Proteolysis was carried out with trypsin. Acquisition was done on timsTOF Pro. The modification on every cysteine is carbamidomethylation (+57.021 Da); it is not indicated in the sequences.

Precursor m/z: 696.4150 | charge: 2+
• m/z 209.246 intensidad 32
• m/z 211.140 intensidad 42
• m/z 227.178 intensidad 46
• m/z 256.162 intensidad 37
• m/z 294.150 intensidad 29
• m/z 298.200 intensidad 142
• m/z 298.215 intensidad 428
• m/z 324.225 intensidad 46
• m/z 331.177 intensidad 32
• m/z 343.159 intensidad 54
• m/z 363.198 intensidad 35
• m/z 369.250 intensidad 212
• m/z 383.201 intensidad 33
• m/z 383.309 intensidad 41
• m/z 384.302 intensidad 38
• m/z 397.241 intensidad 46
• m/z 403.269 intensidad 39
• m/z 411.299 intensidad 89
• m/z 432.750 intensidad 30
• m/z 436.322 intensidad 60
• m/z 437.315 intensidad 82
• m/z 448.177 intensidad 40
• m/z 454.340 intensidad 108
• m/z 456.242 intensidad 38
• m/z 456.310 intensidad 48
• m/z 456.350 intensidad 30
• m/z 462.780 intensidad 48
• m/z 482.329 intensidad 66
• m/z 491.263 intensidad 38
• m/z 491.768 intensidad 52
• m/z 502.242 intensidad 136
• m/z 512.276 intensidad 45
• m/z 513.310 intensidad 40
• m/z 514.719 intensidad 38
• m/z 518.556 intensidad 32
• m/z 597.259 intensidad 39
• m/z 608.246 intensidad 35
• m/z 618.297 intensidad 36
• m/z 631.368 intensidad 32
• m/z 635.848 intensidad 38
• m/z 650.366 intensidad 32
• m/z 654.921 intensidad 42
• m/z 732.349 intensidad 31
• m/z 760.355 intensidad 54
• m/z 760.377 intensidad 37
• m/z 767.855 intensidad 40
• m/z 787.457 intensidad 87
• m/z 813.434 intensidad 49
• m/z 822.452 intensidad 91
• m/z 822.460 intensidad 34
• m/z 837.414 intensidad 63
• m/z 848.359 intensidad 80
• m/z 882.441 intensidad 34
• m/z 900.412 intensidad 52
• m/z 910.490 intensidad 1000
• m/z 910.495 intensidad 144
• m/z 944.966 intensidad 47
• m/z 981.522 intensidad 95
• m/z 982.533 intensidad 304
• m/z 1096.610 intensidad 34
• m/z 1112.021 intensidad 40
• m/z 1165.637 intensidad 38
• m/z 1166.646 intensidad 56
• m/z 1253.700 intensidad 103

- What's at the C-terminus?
  A = alanine.

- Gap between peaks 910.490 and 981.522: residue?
  Delta = 71.032; match: alanine (A) (residue mass 71.037).

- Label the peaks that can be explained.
  513.31 y5 | 813.43 y7 | 910.49 y8 | 981.52 y9 | 491.26 y9²⁺ | 1165.64 y11 | 227.18 b2 | 298.22 b3 | 411.30 b4 | 482.33 b5 | 631.37 y12-NH3²⁺ | 454.34 a5 | 256.16 int(ALA) | 369.25 int(LALA)

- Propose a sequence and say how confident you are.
  LLALAPWNRPAVA
Match confidence: 0.99
Alternatives: nothing close

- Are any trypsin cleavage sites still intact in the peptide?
  Count: 0.